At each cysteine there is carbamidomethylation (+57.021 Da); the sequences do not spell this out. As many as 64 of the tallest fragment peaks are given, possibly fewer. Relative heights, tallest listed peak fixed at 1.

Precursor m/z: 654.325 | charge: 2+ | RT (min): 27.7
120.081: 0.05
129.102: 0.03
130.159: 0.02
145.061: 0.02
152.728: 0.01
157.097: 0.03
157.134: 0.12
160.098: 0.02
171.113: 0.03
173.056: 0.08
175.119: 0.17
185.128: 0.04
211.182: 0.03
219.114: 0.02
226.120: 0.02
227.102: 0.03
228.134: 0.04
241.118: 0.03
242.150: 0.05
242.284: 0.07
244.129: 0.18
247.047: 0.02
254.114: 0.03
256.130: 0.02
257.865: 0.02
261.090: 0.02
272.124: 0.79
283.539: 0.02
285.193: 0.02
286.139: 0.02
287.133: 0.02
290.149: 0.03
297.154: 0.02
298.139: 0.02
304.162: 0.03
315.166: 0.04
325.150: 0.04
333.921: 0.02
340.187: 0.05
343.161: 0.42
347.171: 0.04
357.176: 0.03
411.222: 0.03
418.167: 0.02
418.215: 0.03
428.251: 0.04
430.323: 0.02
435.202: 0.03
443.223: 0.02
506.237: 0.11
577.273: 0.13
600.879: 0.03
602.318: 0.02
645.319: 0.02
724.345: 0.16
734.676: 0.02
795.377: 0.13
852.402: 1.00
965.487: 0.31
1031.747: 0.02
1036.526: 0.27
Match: DGVAIGAFAAMER
Estimated probability: 99%
Modifications: none
Calculated mass: 1306.6340 Da
Matched intensity: 86%
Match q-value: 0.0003
Order not fixed by the main ion series: D1-G2
Fragment assignments: imm. F (120.081), internal-GV-CO (129.102), a2 (145.061), internal-GV (157.097), internal-AI-CO (157.134), internal-VA (171.113), b2 (173.056), y1 (175.119), internal-AI (185.128), internal-AF (219.114), internal-GVA (228.134), internal-AIG (242.150), a3 (244.129), b3-H2O (254.114), internal-ME (261.090), b3 (272.124), y2-NH3 (287.133), internal-AFA (290.149), y2 (304.162), a4 (315.166), b4-H2O (325.150), b4 (343.161), internal-GAFA (347.171), y3 (435.202), y4 (506.237), y5 (577.273), prec-H2O²⁺ (645.319), y6 (724.345), y7 (795.377), y8 (852.402), y9 (965.487), y10 (1036.526)

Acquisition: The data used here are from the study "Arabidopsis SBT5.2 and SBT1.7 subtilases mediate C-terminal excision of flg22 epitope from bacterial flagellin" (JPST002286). The study sought Arabidopsis apoplastic proteases that cleave bacterial flagellin at the C-terminus of the flg22 epitope. Proteins secreted into submerged culture medium were separated by native two-dimensional electrophoresis, active gel pieces were found with a fluorescence-quenching substrate and identified by in-gel digestion proteomics. Flagellin digests made with medium from wild-type and subtilase mutant plants were compared, and the leaf apoplast proteome was compared with the submerged culture medium proteome. The digestion used trypsin. Fragmentation was carried out by HCD, with Q Exactive as the instrument.